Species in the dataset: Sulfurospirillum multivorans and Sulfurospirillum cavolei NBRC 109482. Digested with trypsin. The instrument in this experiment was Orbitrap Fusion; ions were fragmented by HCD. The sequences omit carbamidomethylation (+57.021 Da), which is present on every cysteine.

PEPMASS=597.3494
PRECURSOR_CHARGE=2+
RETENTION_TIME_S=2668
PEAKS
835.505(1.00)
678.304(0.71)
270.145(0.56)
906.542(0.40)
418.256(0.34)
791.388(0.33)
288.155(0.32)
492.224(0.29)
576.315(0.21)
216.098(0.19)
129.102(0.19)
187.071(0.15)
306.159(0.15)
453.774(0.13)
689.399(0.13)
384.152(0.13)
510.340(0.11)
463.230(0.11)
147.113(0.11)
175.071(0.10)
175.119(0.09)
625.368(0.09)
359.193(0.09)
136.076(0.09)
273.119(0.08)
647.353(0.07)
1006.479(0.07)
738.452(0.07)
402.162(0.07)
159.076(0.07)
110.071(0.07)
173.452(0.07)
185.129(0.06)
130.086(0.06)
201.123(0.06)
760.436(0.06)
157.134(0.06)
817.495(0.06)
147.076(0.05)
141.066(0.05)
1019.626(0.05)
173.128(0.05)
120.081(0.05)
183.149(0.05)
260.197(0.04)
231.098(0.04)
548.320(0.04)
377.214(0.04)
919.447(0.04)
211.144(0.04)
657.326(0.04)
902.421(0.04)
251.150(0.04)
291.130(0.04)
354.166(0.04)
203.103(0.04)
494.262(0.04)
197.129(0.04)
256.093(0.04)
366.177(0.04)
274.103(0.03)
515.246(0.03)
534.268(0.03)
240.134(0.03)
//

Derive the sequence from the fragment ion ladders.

A precursor at m/z 597.3494 with charge 2+ means a neutral mass of 1192.684 Da.

y ladder from the C-terminus, baseline water + proton = 19.018:
y1 147.113: +128.095 = K
y2 260.197: +113.084 = L/I
y4 510.340: +250.143 = a gap that could be H + L/I
y5 625.368: +115.028 = D
y6 738.452: +113.084 = L/I
y7 835.505: +97.053 = P
y8 906.542: +71.037 = A
y9 1019.626: +113.084 = L/I
Between the last y ion and the whole peptide (MH+): 174.07 = perhaps S + S

The b ladder begins at 1.007 (a proton) and is read from the N-terminus:
b2 175.071: +174.064 = perhaps S + S
b3 288.155: +113.084 = L/I
b4 359.193: +71.038 = A

That gives [174.064]LAPLD[250.143]LK; these steps do not settle the rest. Mass does not tell L from I, so L stands for either.

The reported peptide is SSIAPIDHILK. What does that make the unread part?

174.064: SS, 174.064 by calculation
250.143: HI, 250.143 by calculation
Total: 1192.682 Da calculated, 1192.684 Da from the precursor.

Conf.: very high
Identified fragments: 147.113 -> y1; 260.197 -> y2; 510.340 -> y4; 625.368 -> y5; 738.452 -> y6; 835.505 -> y7; 418.256 -> y7^2; 906.542 -> y8; 453.774 -> y8^2; 1019.626 -> y9; 175.071 -> b2; 288.155 -> b3; 359.193 -> b4; 129.102 -> y1-H2O; 130.086 -> y1-NH3; 817.495 -> y7-H2O; 270.145 -> b3-H2O; 147.076 -> a2; 157.134 -> int. IA-CO; 173.128 -> int. SI-CO; 183.149 -> int. PI-CO; 185.129 -> int. IA; 201.123 -> int. SI; 211.144 -> int. PI; 251.150 -> int. HI; 366.177 -> int. IDH; 463.230 -> int. PIDH; 576.315 -> int. PIDHI; 689.399 -> int. PIDHIL; 110.071 -> H immonium